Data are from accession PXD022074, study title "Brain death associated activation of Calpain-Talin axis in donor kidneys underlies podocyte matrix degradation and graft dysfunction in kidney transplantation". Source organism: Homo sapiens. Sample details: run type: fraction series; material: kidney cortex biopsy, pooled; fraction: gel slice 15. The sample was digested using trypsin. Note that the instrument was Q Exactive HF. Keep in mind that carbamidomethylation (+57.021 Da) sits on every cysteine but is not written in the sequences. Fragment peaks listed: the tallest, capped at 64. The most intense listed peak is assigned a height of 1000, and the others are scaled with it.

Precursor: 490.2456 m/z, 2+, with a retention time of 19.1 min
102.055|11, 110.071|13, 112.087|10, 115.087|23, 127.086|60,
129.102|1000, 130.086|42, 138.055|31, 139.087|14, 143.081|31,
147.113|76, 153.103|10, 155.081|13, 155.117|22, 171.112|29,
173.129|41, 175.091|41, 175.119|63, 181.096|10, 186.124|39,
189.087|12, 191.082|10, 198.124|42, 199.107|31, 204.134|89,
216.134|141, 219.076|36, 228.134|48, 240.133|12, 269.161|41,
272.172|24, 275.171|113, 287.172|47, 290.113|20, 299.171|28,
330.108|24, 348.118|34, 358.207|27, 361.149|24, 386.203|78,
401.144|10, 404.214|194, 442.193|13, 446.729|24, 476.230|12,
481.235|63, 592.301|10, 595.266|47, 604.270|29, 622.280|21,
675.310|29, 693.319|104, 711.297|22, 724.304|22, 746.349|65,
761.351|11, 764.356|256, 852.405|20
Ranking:
#1 KSAEMASQK: 0.70
#2 KASEMASQK: 0.05
The peaks leave doubt about the order of one residue pair.
Neutral mass: 978.477 Da
Ions assigned (first sequence): 147.113 is y1 +K; 275.171 is y2 +Q; 693.319 is y6; 764.356 is y7 +A; 216.134 is b2 +KS; 287.172 is b3 +A; 129.102 is y1-H2O; 130.086 is y1-NH3; 675.310 is y6-H2O; 746.349 is y7-H2O; 198.124 is b2-H2O; 199.107 is b2-NH3; 269.161 is b3-H2O; 481.235 is parent-H2O++; 102.055 is immonium E